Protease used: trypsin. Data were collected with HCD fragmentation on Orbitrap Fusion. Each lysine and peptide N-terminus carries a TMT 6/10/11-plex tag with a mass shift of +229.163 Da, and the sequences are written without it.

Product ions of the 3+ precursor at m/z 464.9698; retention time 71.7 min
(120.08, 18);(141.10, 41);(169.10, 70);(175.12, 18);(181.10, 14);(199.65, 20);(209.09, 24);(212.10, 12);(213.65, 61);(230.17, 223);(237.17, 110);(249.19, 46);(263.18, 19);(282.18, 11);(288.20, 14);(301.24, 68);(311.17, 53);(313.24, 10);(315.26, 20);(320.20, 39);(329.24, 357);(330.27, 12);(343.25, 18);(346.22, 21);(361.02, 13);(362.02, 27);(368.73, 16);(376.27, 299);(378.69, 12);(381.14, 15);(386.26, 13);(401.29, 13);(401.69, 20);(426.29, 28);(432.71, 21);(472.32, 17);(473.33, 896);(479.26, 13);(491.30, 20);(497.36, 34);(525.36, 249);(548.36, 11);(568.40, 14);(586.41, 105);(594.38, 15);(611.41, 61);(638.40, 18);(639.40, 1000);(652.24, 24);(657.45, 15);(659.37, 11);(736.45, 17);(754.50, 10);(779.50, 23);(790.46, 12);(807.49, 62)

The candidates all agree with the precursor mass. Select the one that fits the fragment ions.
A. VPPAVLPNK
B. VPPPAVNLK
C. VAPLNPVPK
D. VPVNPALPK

D - VPVNPALPK.

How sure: firm
Assignments: b4 (639.40); y2 (473.33); b1 (329.24); y1 (376.27); b3 (525.36); whole tag (230.17); y2^2 (237.17); y3 (586.41); internal PA (169.10); a1 (301.24); b6 (807.49); a4 (611.41); internal PVN (311.17); internal PA-CO (141.10); a3 (497.36); b2 (426.29); a6 (779.50); b5 (736.45); y4 (657.45); y3-H2O (568.40); internal PVNPA (479.26); b6-NH3 (790.46); internal NP (212.10); internal PAL (282.18); y5 (754.50)